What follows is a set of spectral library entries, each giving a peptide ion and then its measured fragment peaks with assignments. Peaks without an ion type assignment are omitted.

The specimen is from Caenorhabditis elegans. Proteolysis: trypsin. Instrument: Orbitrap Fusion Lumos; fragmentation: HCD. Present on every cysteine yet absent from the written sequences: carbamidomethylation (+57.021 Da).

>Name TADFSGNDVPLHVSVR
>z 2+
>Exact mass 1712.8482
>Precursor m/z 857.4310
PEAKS
807.487 100.0 y7; 1279.679 33.3 y12;
1192.645 27.8 y11; 906.555 25.2 y8;
288.120 23.4 b3; 597.349 14.4 y5;
361.221 14.0 y3; 1021.581 12.9 y9;
460.291 10.6 y4; 1135.624 10.6 y10;
235.108 6.7 internal FS; 173.092 6.6 b2;
808.314 5.8 b8; 1426.746 5.4 y13;
175.119 4.7 y1; 1541.770 4.6 y14;
790.464 4.6 y7-NH3; 374.133 4.3 internal SGND;
710.437 4.1 y6; 145.097 4.0 a2;
640.342 3.9 y12(2+); 407.196 3.7 a4;
1254.579 3.6 b12; 771.392 3.5 y14(2+);
713.875 2.6 y13(2+); 348.204 2.5 internal PLH;
848.925 2.4 precursor-NH3(2+); 1262.656 2.4 y12-NH3;
447.273 2.4 internal VPLH; 789.474 2.3 y7-H2O;
790.305 2.3 b8-H2O; 350.137 2.3 internal DFS;
263.103 2.2 internal DF; 791.290 2.2 b8-NH3;
435.189 2.1 b4; 270.110 2.1 b3-H2O;
1261.661 2.1 y12-H2O; 274.190 2.0 y2;
1175.619 2.0 y11-NH3; 522.219 1.9 b5;
907.374 1.9 b9; 1353.642 1.8 b13;
120.081 1.8 F immonium; 332.125 1.7 internal DFS-H2O;
287.100 1.6 internal GND; 580.321 1.5 y5-NH3;
848.426 1.4 precursor-H2O(2+); 596.827 1.4 y11(2+);
633.374 1.3 internal PLHVSV
END
Probability correct: 99%

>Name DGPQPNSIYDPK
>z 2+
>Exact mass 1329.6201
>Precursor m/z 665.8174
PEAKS
933.473 100.0 y8; 244.167 55.7 y2;
690.314 53.8 internal PNSIYD; 252.099 12.7 b3-H2O;
1044.502 8.4 y9-NH3; 226.156 7.0 y2-H2O;
270.110 7.0 b3; 398.171 6.8 b4;
722.378 5.9 y6; 283.142 5.8 internal GPQ;
359.195 5.7 y3; 916.440 5.7 y8-NH3;
522.261 5.4 y4; 380.158 4.6 b4-H2O;
579.797 4.5 y10(2+); 147.113 4.3 y1;
129.102 4.1 y1-H2O; 299.137 3.5 internal PNS;
412.219 3.2 internal PNSI; 575.291 3.0 internal PNSIY
END
Probability correct: 99%